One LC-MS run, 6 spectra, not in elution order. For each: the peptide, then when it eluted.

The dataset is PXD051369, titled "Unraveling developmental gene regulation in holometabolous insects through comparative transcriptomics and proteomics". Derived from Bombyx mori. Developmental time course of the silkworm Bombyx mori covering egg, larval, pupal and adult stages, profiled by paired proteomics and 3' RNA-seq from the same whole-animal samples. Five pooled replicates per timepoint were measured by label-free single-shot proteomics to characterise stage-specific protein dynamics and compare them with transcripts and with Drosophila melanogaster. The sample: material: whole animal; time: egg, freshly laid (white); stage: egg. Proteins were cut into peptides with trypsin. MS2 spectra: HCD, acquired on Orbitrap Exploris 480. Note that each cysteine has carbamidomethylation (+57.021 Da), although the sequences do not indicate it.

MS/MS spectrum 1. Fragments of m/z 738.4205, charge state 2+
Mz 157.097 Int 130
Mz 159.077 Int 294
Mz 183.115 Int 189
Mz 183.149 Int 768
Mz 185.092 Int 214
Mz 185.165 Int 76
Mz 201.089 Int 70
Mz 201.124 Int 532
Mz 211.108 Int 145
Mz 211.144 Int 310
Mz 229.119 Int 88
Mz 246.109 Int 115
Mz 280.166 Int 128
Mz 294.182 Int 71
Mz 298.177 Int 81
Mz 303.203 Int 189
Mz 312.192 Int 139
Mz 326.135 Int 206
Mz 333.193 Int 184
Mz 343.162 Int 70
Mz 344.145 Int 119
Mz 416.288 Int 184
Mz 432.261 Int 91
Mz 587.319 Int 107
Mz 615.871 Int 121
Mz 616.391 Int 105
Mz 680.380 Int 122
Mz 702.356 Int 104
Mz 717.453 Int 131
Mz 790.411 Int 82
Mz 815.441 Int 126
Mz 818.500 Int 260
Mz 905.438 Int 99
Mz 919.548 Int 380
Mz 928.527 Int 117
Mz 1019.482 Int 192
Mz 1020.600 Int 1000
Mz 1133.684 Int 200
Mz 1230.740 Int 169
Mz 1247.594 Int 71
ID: SASPITTTTTVIGVK
Est. probability: 0.99
Could also be: n/a
Interpreted peaks:
Mz 157.097 Int 130 (internal GV)
Mz 159.077 Int 294 (b2)
Mz 183.115 Int 189 (internal TV-H2O)
Mz 183.149 Int 768 (internal PI-CO)
Mz 185.092 Int 214 (internal SP)
Mz 185.165 Int 76 (?)
Mz 201.089 Int 70 (?)
Mz 201.124 Int 532 (internal TV)
Mz 211.108 Int 145 (?)
Mz 211.144 Int 310 (internal PI)
Mz 229.119 Int 88 (?)
Mz 246.109 Int 115 (b3)
Mz 280.166 Int 128 (internal SPI-H2O)
Mz 294.182 Int 71 (internal PIT-H2O)
Mz 298.177 Int 81 (internal SPI)
Mz 303.203 Int 189 (y3)
Mz 312.192 Int 139 (internal PIT)
Mz 326.135 Int 206 (?)
Mz 333.193 Int 184 (?)
Mz 343.162 Int 70 (b4)
Mz 344.145 Int 119 (?)
Mz 416.288 Int 184 (y4)
Mz 432.261 Int 91 (?)
Mz 587.319 Int 107 (?)
Mz 615.871 Int 121 (y12(2+))
Mz 616.391 Int 105 (?)
Mz 680.380 Int 122 (?)
Mz 702.356 Int 104 (?)
Mz 717.453 Int 131 (y7)
Mz 790.411 Int 82 (?)
Mz 815.441 Int 126 (?)
Mz 818.500 Int 260 (y8)
Mz 905.438 Int 99 (?)
Mz 919.548 Int 380 (y9)
Mz 928.527 Int 117 (?)
Mz 1019.482 Int 192 (?)
Mz 1020.600 Int 1000 (y10)
Mz 1133.684 Int 200 (y11)
Mz 1230.740 Int 169 (y12)
Mz 1247.594 Int 71 (?)
tR = 78.0 min

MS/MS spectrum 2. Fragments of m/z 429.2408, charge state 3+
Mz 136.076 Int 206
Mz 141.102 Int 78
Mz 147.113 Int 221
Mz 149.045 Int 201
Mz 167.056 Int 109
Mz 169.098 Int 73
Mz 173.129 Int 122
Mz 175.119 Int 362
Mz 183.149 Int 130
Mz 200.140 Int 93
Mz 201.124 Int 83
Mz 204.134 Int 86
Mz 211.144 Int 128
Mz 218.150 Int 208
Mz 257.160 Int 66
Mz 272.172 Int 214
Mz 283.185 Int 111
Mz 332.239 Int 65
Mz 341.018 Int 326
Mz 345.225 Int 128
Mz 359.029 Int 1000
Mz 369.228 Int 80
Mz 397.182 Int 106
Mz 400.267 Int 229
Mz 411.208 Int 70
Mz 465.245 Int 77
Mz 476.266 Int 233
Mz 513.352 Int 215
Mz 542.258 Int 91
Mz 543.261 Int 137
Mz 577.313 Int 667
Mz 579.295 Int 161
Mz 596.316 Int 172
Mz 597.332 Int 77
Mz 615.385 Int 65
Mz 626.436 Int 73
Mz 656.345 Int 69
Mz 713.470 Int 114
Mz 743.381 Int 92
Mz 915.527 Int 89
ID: IQESDSLIKPR
Est. probability: 0.99
Could also be: n/a
Interpreted peaks:
Mz 136.076 Int 206 (?)
Mz 141.102 Int 78 (?)
Mz 147.113 Int 221 (?)
Mz 149.045 Int 201 (?)
Mz 167.056 Int 109 (?)
Mz 169.098 Int 73 (?)
Mz 173.129 Int 122 (?)
Mz 175.119 Int 362 (y1)
Mz 183.149 Int 130 (?)
Mz 200.140 Int 93 (?)
Mz 201.124 Int 83 (?)
Mz 204.134 Int 86 (?)
Mz 211.144 Int 128 (?)
Mz 218.150 Int 208 (?)
Mz 257.160 Int 66 (?)
Mz 272.172 Int 214 (y2)
Mz 283.185 Int 111 (?)
Mz 332.239 Int 65 (?)
Mz 341.018 Int 326 (?)
Mz 345.225 Int 128 (?)
Mz 359.029 Int 1000 (?)
Mz 369.228 Int 80 (?)
Mz 397.182 Int 106 (?)
Mz 400.267 Int 229 (y3)
Mz 411.208 Int 70 (?)
Mz 465.245 Int 77 (?)
Mz 476.266 Int 233 (?)
Mz 513.352 Int 215 (y4)
Mz 542.258 Int 91 (?)
Mz 543.261 Int 137 (?)
Mz 577.313 Int 667 (?)
Mz 579.295 Int 161 (?)
Mz 596.316 Int 172 (?)
Mz 597.332 Int 77 (?)
Mz 615.385 Int 65 (?)
Mz 626.436 Int 73 (y5)
Mz 656.345 Int 69 (?)
Mz 713.470 Int 114 (y6)
Mz 743.381 Int 92 (?)
Mz 915.527 Int 89 (y8)
Probable co-eluting peptide: KAPANNITMAVR [z=3] - b2 (200.140), y3 (345.225), y4 (476.266), y5 (577.313), b6 (596.316)
tR = 46.9 min

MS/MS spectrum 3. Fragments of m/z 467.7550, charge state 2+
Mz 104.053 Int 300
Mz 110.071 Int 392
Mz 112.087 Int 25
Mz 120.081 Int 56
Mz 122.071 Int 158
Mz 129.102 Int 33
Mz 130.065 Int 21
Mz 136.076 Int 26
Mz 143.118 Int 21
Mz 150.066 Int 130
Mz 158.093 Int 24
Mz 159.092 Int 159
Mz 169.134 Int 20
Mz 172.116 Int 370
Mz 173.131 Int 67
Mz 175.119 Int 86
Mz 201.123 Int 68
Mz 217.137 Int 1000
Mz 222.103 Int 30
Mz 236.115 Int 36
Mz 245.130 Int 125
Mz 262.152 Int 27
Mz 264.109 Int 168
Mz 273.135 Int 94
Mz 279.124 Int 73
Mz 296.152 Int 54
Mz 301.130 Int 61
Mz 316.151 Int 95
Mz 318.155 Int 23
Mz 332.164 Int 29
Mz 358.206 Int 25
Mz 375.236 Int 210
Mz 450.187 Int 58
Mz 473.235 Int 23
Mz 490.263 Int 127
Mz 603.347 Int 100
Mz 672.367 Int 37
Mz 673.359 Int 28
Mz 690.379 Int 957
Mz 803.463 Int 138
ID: MISLDLSR
Est. probability: 0.99
Could also be: n/a
Interpreted peaks:
Mz 104.053 Int 300 (imm. M)
Mz 110.071 Int 392 (?)
Mz 112.087 Int 25 (imm. R-NH3)
Mz 120.081 Int 56 (?)
Mz 122.071 Int 158 (?)
Mz 129.102 Int 33 (?)
Mz 130.065 Int 21 (?)
Mz 136.076 Int 26 (?)
Mz 143.118 Int 21 (?)
Mz 150.066 Int 130 (?)
Mz 158.093 Int 24 (y1-NH3)
Mz 159.092 Int 159 (?)
Mz 169.134 Int 20 (?)
Mz 172.116 Int 370 (?)
Mz 173.131 Int 67 (?)
Mz 175.119 Int 86 (y1)
Mz 201.123 Int 68 (internal IS)
Mz 217.137 Int 1000 (a2)
Mz 222.103 Int 30 (?)
Mz 236.115 Int 36 (?)
Mz 245.130 Int 125 (b2)
Mz 262.152 Int 27 (y2)
Mz 264.109 Int 168 (?)
Mz 273.135 Int 94 (?)
Mz 279.124 Int 73 (?)
Mz 296.152 Int 54 (?)
Mz 301.130 Int 61 (?)
Mz 316.151 Int 95 (internal SLD)
Mz 318.155 Int 23 (?)
Mz 332.164 Int 29 (b3)
Mz 358.206 Int 25 (y3-NH3)
Mz 375.236 Int 210 (y3)
Mz 450.187 Int 58 (?)
Mz 473.235 Int 23 (y4-NH3)
Mz 490.263 Int 127 (y4)
Mz 603.347 Int 100 (y5)
Mz 672.367 Int 37 (y6-H2O)
Mz 673.359 Int 28 (b6)
Mz 690.379 Int 957 (y6)
Mz 803.463 Int 138 (y7)
tR = 79.9 min

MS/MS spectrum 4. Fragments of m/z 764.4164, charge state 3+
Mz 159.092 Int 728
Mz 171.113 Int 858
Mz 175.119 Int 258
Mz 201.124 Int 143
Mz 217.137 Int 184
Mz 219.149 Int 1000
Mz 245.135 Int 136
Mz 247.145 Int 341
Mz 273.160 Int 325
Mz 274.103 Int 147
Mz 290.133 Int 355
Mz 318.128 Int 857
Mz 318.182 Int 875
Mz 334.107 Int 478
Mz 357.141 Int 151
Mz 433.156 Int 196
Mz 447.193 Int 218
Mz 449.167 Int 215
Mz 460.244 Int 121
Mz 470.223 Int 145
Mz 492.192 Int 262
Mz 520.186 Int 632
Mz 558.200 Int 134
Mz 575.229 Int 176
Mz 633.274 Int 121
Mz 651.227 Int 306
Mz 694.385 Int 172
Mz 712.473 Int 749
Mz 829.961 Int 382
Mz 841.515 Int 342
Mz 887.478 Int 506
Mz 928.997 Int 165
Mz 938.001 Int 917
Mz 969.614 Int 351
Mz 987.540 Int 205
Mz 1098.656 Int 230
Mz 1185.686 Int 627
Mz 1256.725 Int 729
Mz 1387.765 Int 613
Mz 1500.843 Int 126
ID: AVFVTN(deam)GTIMASEKEPLTLLR
Est. probability: 0.99
Could also be: n/a
Interpreted peaks:
Mz 159.092 Int 728 (?)
Mz 171.113 Int 858 (b2)
Mz 175.119 Int 258 (y1)
Mz 201.124 Int 143 (internal VT)
Mz 217.137 Int 184 (?)
Mz 219.149 Int 1000 (internal VF-CO)
Mz 245.135 Int 136 (?)
Mz 247.145 Int 341 (internal VF)
Mz 273.160 Int 325 (?)
Mz 274.103 Int 147 (internal TN(deam)G)
Mz 290.133 Int 355 (?)
Mz 318.128 Int 857 (?)
Mz 318.182 Int 875 (b3)
Mz 334.107 Int 478 (?)
Mz 357.141 Int 151 (?)
Mz 433.156 Int 196 (?)
Mz 447.193 Int 218 (?)
Mz 449.167 Int 215 (?)
Mz 460.244 Int 121 (?)
Mz 470.223 Int 145 (?)
Mz 492.192 Int 262 (?)
Mz 520.186 Int 632 (?)
Mz 558.200 Int 134 (?)
Mz 575.229 Int 176 (?)
Mz 633.274 Int 121 (?)
Mz 651.227 Int 306 (?)
Mz 694.385 Int 172 (y12(2+))
Mz 712.473 Int 749 (y6)
Mz 829.961 Int 382 (y15(2+))
Mz 841.515 Int 342 (y7)
Mz 887.478 Int 506 (y16(2+))
Mz 928.997 Int 165 (y17-H2O(2+))
Mz 938.001 Int 917 (y17(2+))
Mz 969.614 Int 351 (y8)
Mz 987.540 Int 205 (y18(2+))
Mz 1098.656 Int 230 (y9)
Mz 1185.686 Int 627 (y10)
Mz 1256.725 Int 729 (y11)
Mz 1387.765 Int 613 (y12)
Mz 1500.843 Int 126 (y13)
tR = 106.0 min

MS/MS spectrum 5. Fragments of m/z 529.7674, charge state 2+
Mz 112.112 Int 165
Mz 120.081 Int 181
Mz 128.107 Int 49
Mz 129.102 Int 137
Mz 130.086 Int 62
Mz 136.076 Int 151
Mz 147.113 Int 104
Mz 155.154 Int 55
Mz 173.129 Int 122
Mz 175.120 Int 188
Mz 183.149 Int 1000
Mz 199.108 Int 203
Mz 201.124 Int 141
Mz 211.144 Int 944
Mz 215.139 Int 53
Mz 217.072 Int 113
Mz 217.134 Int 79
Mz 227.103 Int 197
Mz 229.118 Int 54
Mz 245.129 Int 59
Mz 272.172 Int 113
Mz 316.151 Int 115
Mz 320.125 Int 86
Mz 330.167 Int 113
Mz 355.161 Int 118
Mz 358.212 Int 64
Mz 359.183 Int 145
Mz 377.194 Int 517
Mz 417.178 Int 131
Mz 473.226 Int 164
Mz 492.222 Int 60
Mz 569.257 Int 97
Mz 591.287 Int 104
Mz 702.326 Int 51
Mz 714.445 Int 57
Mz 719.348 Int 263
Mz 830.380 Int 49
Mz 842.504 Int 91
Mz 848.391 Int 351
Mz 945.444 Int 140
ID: LPEQVDW(ox)R
Est. probability: 0.90
Could also be: n/a
Interpreted peaks:
Mz 112.112 Int 165 (?)
Mz 120.081 Int 181 (?)
Mz 128.107 Int 49 (?)
Mz 129.102 Int 137 (?)
Mz 130.086 Int 62 (?)
Mz 136.076 Int 151 (?)
Mz 147.113 Int 104 (?)
Mz 155.154 Int 55 (?)
Mz 173.129 Int 122 (?)
Mz 175.120 Int 188 (y1)
Mz 183.149 Int 1000 (a2)
Mz 199.108 Int 203 (internal PE-CO)
Mz 201.124 Int 141 (?)
Mz 211.144 Int 944 (b2)
Mz 215.139 Int 53 (?)
Mz 217.072 Int 113 (?)
Mz 217.134 Int 79 (?)
Mz 227.103 Int 197 (internal PE)
Mz 229.118 Int 54 (?)
Mz 245.129 Int 59 (?)
Mz 272.172 Int 113 (?)
Mz 316.151 Int 115 (?)
Mz 320.125 Int 86 (?)
Mz 330.167 Int 113 (?)
Mz 355.161 Int 118 (internal PEQ)
Mz 358.212 Int 64 (?)
Mz 359.183 Int 145 (y2-H2O)
Mz 377.194 Int 517 (y2)
Mz 417.178 Int 131 (internal VDW(ox))
Mz 473.226 Int 164 (y7(2+))
Mz 492.222 Int 60 (y3)
Mz 569.257 Int 97 (internal PEQVD)
Mz 591.287 Int 104 (y4)
Mz 702.326 Int 51 (y5-NH3)
Mz 714.445 Int 57 (?)
Mz 719.348 Int 263 (y5)
Mz 830.380 Int 49 (y6-H2O)
Mz 842.504 Int 91 (?)
Mz 848.391 Int 351 (y6)
Mz 945.444 Int 140 (y7)
tR = 63.2 min

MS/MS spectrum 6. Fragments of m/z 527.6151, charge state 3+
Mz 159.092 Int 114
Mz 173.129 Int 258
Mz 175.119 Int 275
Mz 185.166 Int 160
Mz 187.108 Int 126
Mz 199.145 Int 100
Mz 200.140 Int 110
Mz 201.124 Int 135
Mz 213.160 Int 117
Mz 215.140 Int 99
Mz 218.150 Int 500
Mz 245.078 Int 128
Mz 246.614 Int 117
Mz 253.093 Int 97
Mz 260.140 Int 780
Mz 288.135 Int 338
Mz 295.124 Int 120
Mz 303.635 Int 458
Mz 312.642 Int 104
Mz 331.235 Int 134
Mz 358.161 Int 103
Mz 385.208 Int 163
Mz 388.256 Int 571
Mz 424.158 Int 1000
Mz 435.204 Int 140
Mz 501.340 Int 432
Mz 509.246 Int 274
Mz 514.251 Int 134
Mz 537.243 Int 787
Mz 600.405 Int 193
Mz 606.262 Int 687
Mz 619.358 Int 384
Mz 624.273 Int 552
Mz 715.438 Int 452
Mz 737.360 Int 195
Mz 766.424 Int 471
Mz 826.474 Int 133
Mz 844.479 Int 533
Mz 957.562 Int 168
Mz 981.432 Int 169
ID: HN(deam)GNISLEDVIGIAK
Est. probability: 0.95
Could also be: n/a
Interpreted peaks:
Mz 159.092 Int 114 (?)
Mz 173.129 Int 258 (?)
Mz 175.119 Int 275 (?)
Mz 185.166 Int 160 (internal VI-CO)
Mz 187.108 Int 126 (?)
Mz 199.145 Int 100 (?)
Mz 200.140 Int 110 (y2-H2O)
Mz 201.124 Int 135 (y2-NH3)
Mz 213.160 Int 117 (internal VI)
Mz 215.140 Int 99 (?)
Mz 218.150 Int 500 (y2)
Mz 245.078 Int 128 (internal ED)
Mz 246.614 Int 117 (?)
Mz 253.093 Int 97 (b2)
Mz 260.140 Int 780 (?)
Mz 288.135 Int 338 (?)
Mz 295.124 Int 120 (?)
Mz 303.635 Int 458 (b6-H2O(2+))
Mz 312.642 Int 104 (b6(2+))
Mz 331.235 Int 134 (y3)
Mz 358.161 Int 103 (internal LED)
Mz 385.208 Int 163 (internal DVIG)
Mz 388.256 Int 571 (y4)
Mz 424.158 Int 1000 (b4)
Mz 435.204 Int 140 (?)
Mz 501.340 Int 432 (y5)
Mz 509.246 Int 274 (a5)
Mz 514.251 Int 134 (?)
Mz 537.243 Int 787 (b5)
Mz 600.405 Int 193 (y6)
Mz 606.262 Int 687 (b6-H2O)
Mz 619.358 Int 384 (?)
Mz 624.273 Int 552 (b6)
Mz 715.438 Int 452 (y7)
Mz 737.360 Int 195 (b7)
Mz 766.424 Int 471 (?)
Mz 826.474 Int 133 (y8-H2O)
Mz 844.479 Int 533 (y8)
Mz 957.562 Int 168 (y9)
Mz 981.432 Int 169 (b9)
tR = 100.5 min